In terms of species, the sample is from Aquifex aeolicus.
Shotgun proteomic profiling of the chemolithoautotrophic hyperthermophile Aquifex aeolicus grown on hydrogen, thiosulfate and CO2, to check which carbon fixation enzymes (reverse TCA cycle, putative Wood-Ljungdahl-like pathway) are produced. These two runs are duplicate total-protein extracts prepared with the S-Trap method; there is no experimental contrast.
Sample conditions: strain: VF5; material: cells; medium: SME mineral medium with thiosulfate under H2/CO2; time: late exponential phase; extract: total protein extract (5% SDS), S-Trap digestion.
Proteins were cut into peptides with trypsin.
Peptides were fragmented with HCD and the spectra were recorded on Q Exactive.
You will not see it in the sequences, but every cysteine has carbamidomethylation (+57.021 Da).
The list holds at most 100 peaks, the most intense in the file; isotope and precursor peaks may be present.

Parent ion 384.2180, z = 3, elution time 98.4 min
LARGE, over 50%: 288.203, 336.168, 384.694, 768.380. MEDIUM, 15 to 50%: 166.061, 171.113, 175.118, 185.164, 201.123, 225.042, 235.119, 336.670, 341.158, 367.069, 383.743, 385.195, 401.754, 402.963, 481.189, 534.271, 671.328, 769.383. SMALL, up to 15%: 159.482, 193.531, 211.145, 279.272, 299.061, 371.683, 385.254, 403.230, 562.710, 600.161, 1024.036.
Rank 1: GILVPHMDLR, firm
Modified residues: none; Monoisotopic mass: 1149.6328 Da; Precursor error: -0.6 ppm; Share of listed intensity explained: 50%; Cleavages seen: 7 of 9; Species: Aquifex aeolicus; Neutral mass: 1149.632 Da; Order not shown by the fragments: G1-I2, L3-V4
Fragment assignments:
171.113,b2
175.118,y1
235.119,int PH
288.203,y2
336.168,y5(2+)
336.670,y5(2+) 13C
403.230,y3
481.189,int PHMD
534.271,y4
671.328,y5
768.380,y6
769.383,y6 13C